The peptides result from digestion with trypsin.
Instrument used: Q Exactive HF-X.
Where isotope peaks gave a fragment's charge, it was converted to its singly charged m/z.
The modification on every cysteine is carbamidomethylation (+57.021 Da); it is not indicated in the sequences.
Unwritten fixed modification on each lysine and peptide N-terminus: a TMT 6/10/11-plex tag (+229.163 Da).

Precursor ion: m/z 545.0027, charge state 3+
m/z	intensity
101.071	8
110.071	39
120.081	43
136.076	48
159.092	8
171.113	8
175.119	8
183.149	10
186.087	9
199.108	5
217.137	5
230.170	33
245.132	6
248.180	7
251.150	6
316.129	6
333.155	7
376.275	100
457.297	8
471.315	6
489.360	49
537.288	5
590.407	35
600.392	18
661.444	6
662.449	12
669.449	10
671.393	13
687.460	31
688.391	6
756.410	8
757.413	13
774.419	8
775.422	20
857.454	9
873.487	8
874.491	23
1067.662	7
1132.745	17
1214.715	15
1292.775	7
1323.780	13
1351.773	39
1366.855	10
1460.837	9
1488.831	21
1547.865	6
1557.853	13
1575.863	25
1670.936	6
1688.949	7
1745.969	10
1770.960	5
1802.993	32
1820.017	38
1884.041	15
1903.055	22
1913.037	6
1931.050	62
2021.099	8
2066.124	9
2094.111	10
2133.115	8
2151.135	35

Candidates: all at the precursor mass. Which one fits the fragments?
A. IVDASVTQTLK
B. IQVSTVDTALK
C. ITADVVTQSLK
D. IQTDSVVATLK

Option: D; peptide: IQTDSVVATLK. Series b and y, matched ions: 3 for A, 4 for B, 2 for C and 7 for D.

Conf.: confident, 99%
Peak labels:
  101.071 Imm-Q
  230.170 intact tag
  376.275 y1+
  471.315 b2+
  489.360 y2+
  590.407 y3+
  661.444 y4+
  756.410 b5-H2O+
  774.419 b5+
  873.487 b6+